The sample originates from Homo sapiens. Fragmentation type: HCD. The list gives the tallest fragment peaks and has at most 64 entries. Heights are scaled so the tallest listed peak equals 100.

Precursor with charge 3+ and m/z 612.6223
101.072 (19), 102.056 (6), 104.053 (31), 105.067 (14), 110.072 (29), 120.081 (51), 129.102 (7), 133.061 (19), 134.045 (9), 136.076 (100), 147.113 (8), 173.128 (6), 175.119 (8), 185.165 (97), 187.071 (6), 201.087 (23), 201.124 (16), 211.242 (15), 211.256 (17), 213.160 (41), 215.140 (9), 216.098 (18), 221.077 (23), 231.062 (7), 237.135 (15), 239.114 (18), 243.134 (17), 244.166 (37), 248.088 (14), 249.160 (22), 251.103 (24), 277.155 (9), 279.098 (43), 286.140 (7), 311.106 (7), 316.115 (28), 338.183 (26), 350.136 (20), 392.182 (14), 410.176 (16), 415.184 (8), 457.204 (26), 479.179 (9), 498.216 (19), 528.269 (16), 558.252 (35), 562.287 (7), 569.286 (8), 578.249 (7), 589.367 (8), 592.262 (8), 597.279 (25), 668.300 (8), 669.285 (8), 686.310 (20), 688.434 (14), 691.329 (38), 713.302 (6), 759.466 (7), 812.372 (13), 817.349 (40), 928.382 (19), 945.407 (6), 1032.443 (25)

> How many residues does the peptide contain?
It has 16 residues.

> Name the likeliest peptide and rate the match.
VLYDAELSQMQTHVSD
Match confidence: firm

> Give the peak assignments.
[(136.076, "imm(Y)"), (185.165, "a2"), (279.098, "internal YD"), (213.160, "b2"), (817.349, "y7"), (691.329, "b6"), (558.252, "y5"), (104.053, "imm(M)"), (110.072, "imm(H)"), (316.115, "internal DAE"), (457.204, "y4"), (338.183, "internal THV"), (1032.443, "y9"), (251.103, "internal YD-CO"), (221.077, "y2"), (201.087, "internal AE"), (249.160, "internal LY-CO"), (686.310, "y6"), (350.136, "internal YDA"), (101.072, "imm(Q)"), (928.382, "y8-NH3"), (498.216, "internal MQTH"), (239.114, "internal TH"), (216.098, "internal SQ"), (243.134, "internal EL"), (201.124, "internal LS"), (237.135, "internal HV"), (392.182, "internal LYD"), (215.140, "internal EL-CO"), (134.045, "y1"), (277.155, "internal LY"), (479.179, "internal YDAE"), (668.300, "y6-H2O"), (669.285, "y6-NH3"), (562.287, "b5"), (945.407, "y8"), (173.128, "internal LS-CO"), (102.056, "imm(E)"), (187.071, "internal DA")]

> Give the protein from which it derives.
Keratin, type II cytoskeletal 4 (KRT4, P19013), residues 274 to 289.